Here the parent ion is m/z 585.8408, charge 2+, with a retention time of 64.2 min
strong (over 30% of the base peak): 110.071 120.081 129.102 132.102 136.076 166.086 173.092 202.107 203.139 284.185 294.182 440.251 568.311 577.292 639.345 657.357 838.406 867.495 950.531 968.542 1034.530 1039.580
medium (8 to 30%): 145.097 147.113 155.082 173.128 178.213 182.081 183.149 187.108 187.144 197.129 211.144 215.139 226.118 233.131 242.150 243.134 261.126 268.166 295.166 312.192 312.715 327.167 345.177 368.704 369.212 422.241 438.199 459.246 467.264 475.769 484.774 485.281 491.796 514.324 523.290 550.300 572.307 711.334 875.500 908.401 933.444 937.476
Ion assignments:
mz,ion
132.102,y1
203.139,y2
211.144,b2-NH3
294.182,int. TPL-H2O
312.192,int. TPL
327.167,int. QTP
368.704,b7-H2O++
440.251,int. QTPL
475.769,b9-H2O++
484.774,b9++
514.324,y5
639.345,b6-H2O
657.357,b6
867.495,b8
950.531,b9-H2O
968.542,b9
1039.580,b10
Peptide: KVAEQTPLTAL [probable]
Modified residues: none | Molecular formula: C52H91N13O17 | Explained intensity: 37% | Cleavages seen: 4 of 10 | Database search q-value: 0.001 | Measured neutral mass: 1169.667 Da

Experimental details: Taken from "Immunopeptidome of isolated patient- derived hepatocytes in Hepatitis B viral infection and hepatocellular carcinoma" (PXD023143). Derived from Homo sapiens. The sample: extract: HLA-I bound peptides (immunoprecipitation). The peptides went into the measurement without being digested by a protease. Setup: Orbitrap Fusion Lumos, HCD.